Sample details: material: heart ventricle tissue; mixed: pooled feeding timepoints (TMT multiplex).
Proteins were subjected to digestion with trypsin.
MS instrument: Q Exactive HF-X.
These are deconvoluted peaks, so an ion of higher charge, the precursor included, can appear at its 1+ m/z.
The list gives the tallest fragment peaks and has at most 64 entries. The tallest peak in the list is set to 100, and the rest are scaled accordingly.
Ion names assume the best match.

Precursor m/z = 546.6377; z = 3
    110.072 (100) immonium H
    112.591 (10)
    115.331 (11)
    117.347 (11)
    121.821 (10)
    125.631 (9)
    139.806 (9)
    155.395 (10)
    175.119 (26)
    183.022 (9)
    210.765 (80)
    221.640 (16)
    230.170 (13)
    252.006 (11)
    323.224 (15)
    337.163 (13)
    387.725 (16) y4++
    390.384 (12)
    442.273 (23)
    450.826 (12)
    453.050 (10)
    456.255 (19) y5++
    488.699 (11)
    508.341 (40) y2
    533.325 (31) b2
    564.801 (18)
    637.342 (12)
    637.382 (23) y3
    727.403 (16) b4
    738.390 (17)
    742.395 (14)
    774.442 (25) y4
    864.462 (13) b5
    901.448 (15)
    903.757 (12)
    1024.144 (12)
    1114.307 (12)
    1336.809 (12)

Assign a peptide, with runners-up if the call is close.
(+304.21)-IDHGHHEGK(+304.21) - 99%

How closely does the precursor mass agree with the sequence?
We calculate m/z 546.6383, so the error is -1.1 ppm.

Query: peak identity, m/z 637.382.
m/z 637.382, ion y3, the last 3 residues (EGK), charge 1+.

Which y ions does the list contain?
y2, y3, y4 and y5.

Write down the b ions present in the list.
b2, b4 and b5.